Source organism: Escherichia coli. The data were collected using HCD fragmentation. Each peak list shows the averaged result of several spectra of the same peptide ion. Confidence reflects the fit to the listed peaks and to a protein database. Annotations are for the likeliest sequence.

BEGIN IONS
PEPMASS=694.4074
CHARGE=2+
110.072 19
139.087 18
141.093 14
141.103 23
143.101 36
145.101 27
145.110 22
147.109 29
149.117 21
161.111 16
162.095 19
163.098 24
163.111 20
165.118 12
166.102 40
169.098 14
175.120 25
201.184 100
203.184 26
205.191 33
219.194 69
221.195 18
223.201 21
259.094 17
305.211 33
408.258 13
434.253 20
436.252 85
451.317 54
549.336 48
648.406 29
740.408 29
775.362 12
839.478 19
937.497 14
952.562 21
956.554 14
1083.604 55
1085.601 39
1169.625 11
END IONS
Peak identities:
451.317	y1
740.408	y4
839.478	y5
952.562	y6
436.252	b1
549.336	b2
648.406	b3
937.497	b6
408.258	a1
305.211	tag ion
Leading candidate: [iTRAQ8plex]-MLVSSDK[iTRAQ8plex] - very strong, 99%
Modified residues: an iTRAQ 8-plex tag on the N-terminus and an iTRAQ 8-plex tag on K7; Formula: C46[13C]14H106N14[15N]2O18S; Calculated monoisotopic mass: 1386.8002 Da; Explained intensity: 30%; Cleavages seen: 4 of 6; Species: Escherichia coli; Order not shown by the fragments: S4-D6